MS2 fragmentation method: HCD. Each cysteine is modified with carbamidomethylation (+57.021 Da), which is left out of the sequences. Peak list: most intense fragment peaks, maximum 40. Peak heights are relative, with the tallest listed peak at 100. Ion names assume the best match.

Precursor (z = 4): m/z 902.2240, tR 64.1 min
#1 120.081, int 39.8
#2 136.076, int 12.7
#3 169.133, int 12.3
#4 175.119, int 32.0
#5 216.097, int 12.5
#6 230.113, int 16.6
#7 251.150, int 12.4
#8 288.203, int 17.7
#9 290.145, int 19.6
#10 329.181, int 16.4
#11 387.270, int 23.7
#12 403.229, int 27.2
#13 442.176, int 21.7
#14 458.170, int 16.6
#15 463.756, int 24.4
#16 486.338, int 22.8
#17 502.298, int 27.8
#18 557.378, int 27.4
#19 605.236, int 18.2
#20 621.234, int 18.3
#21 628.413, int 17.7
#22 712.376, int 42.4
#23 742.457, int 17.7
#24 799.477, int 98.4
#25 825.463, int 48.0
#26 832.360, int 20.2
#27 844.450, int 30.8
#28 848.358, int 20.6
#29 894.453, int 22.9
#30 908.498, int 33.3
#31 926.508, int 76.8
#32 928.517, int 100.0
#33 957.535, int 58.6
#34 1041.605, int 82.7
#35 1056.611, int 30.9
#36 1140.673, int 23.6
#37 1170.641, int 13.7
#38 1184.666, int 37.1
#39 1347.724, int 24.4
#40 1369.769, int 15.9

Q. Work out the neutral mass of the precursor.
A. Subtract 1.00728 from the m/z and multiply the result by 4: 3604.867 Da.

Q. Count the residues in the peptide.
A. 33 residues long.

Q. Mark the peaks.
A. 175.119 = y_1+; 288.203 = y_2+; 387.270 = y_3+; 486.338 = y_4+; 557.378 = y_5+; 628.413 = y_6+; 742.457 = y_7+; 799.477 = y_8+; 928.517 = y_9+; 1041.605 = y_10+; 1140.673 = y_11+; 1369.769 = y_13+; 251.150 = b_2+; 712.376 = b_7+; 825.463 = b_8+; 926.508 = b_9+; 463.756 = b_9++; 908.498 = b_9-H2O+; 216.097 = QS internal; 230.113 = TQ internal; 329.181 = QVT internal; 120.081 = immonium F

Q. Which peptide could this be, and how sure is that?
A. HLGSLGFLTPFSFENFQSQVTQVIEGNAAVVLR
Assignment confidence: high, 99%

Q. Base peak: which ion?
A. Identity of m/z 928.517: y_9+ - the last 9 residues (EGNAAVVLR), charge 1+.